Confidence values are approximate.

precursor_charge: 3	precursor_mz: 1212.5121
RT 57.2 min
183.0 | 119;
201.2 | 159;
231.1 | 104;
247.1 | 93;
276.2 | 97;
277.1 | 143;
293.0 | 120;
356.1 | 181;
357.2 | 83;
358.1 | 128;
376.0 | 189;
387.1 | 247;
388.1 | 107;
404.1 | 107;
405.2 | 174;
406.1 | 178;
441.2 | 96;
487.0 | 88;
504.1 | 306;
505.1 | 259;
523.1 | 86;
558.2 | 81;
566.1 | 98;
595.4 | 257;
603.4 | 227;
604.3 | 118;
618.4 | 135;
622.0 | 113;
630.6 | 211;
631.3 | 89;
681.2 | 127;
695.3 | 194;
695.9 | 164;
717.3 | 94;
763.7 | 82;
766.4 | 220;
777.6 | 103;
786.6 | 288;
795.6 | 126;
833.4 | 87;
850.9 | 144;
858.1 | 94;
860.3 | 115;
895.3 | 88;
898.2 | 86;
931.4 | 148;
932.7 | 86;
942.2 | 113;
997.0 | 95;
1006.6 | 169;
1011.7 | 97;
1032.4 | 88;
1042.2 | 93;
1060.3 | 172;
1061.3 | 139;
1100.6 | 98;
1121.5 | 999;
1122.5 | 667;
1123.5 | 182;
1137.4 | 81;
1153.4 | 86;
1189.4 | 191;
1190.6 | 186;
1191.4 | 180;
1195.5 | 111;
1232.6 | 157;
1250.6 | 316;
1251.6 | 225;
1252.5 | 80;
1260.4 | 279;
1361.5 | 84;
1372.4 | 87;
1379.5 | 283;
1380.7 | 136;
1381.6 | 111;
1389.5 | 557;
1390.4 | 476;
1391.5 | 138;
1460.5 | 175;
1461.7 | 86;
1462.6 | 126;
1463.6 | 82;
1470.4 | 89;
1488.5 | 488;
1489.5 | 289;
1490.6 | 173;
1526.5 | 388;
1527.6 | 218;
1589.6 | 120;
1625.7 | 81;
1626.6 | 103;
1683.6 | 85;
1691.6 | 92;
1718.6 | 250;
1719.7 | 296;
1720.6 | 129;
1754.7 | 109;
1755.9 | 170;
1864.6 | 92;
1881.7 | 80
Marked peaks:
y2: 276.2
y3: 405.2
y4: 504.1
y5: 603.4
y6: 766.4
y7: 895.3
y9: 1121.5
y10: 1250.6
y11: 1379.5
y12: 1526.5
y13: 1625.7
y14: 1754.7
b7: 931.4
b8: 1060.3
b9: 1189.4
b9^2: 595.4
b10: 1260.4
b10^2: 630.6
b11: 1389.5
b11^2: 695.3
b12: 1488.5
b13: 1589.6
b14: 1718.6
b14^2: 860.3
b15: 1881.7
y3-H2O: 387.1
b11-NH3: 1372.4
b14-H2O^2: 850.9
b16-H2O^2: 997.0
a2: 231.1
a8: 1032.4
a12: 1460.5
a11 or y11-H2O: 1361.5
y5 isotope: 604.3
b8 isotope: 1061.3
y9 isotope: 1122.5
y10 isotope: 1251.6
y11 isotope: 1380.7
b11 isotope: 1390.4
b12 isotope: 1489.5
y12 isotope: 1527.6
b14 isotope: 1719.7
Likeliest peptide: EEEREEEEEAEVTEYEVM[+15.9949]EEPEEYVVEEK
Certainty: firm
Modifications: oxidation on M18 | Elemental formula: C152H227N33O68S | Calculated mass: 3634.5040 Da | Cleavages seen: 20 of 28 | Protein match: Titin (TTN, Q8WZ42) | Location: 10438-10466 | Taxon: Homo sapiens

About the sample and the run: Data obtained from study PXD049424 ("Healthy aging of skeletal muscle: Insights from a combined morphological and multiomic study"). Origin (species): Homo sapiens. Experimental condition: material: skeletal muscle biopsy; clinical group: healthy (no neuromuscular disorder); extract: whole tissue protein lysate, tryptic digest. Proteolysis: trypsin. The mass spectrometer used was Orbitrap Fusion Lumos, with HCD as the fragmentation method. The fragment scans are low resolution (about ±0.5 m/z).